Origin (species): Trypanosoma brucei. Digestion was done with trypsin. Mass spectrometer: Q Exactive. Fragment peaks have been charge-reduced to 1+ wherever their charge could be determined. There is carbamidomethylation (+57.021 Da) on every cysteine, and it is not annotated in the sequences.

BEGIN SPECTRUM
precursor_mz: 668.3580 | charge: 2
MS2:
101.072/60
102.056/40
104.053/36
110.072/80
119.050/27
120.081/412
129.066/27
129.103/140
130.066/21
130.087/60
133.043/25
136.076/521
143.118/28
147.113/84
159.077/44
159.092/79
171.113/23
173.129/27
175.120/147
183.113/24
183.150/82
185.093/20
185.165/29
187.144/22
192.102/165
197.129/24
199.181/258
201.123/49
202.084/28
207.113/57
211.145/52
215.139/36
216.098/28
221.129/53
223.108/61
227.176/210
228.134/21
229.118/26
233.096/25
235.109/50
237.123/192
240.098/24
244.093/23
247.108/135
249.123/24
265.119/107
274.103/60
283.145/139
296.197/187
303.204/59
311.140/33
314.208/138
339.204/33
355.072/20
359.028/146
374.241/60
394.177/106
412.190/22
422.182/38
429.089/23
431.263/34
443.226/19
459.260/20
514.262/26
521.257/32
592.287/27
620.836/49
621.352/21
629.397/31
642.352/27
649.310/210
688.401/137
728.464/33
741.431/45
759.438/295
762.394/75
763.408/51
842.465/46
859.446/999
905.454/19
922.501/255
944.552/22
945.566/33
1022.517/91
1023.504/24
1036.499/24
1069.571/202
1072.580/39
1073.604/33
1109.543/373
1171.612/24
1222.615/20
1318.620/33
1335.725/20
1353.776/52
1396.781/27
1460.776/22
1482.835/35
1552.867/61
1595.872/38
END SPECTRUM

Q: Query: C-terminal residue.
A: Arginine, i.e. R.

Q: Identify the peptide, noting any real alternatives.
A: ILSYPLGAVSCR [very strong, 99%]

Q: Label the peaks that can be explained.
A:
- y8, 859.446
- imm. Y, 136.076
- y10, 1109.543
- a2, 199.181
- y6, 649.310
- b2, 227.176
- b3-H2O, 296.197
- y1, 175.120
- b3, 314.208
- y9, 1022.517
- y7, 762.394
- y3, 422.182
- PLGA internal, 339.204
- y5, 592.287
- imm. C(cam), 133.043
- GAV internal, 228.134
- b4-H2O, 459.260

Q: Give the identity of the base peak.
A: m/z 859.446 is assigned as y8, that is, the last 8 residues (PLGAVSCR), charge 1+.

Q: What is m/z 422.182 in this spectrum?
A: Assignment for m/z 422.182: y3, i.e. the last 3 residues (SCR), charge 1+.

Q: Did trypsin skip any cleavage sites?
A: Count: 0.

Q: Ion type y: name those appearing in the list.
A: y1, y3, y5, y6, y7, y8, y9 and y10.